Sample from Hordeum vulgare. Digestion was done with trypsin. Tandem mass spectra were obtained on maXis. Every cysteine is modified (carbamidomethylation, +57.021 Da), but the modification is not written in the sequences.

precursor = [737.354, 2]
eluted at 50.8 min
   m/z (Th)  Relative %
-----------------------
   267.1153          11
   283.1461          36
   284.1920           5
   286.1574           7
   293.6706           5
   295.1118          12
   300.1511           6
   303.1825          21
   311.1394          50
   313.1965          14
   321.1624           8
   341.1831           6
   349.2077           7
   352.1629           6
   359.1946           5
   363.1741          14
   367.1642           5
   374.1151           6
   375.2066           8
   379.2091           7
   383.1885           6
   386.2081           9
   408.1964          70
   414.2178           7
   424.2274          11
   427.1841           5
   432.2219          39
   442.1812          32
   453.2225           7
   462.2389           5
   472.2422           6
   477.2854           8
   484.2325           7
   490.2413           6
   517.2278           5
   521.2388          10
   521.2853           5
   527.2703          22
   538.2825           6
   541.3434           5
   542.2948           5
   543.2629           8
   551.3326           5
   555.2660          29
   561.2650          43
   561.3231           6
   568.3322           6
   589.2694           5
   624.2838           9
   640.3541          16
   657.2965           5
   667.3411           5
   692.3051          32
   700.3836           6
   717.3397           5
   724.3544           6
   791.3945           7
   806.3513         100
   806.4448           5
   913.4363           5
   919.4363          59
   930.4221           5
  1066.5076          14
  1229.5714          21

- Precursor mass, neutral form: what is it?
  It is 1472.693 Da, since (m/z − 1.00728) × 2 gives that value.

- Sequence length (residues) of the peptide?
  Residues: 11.

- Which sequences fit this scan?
  LMYFLNMEEQR
Posterior probability: 0.99
Next best: n/a

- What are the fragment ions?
  303.1825 → y2+
432.2219 → y3+
561.2650 → y4+
692.3051 → y5+
806.3513 → y6+
919.4363 → y7+
1066.5076 → y8+
1229.5714 → y9+
408.1964 → b3+
555.2660 → b4+
913.4363 → b7+
414.2178 → y3-H2O+
527.2703 → a4+
267.1153 → MY-CO internal
283.1461 → YF-CO internal
295.1118 → MY internal
311.1394 → YF internal
375.2066 → FLN internal
424.2274 → YFL internal
442.1812 → MYF internal

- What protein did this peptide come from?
  Eukaryotic translation initiation factor 3 subunit A (LOC123442514, A0A8I6XA89), residues 791 to 801.

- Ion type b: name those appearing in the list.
  b3, b4 and b7.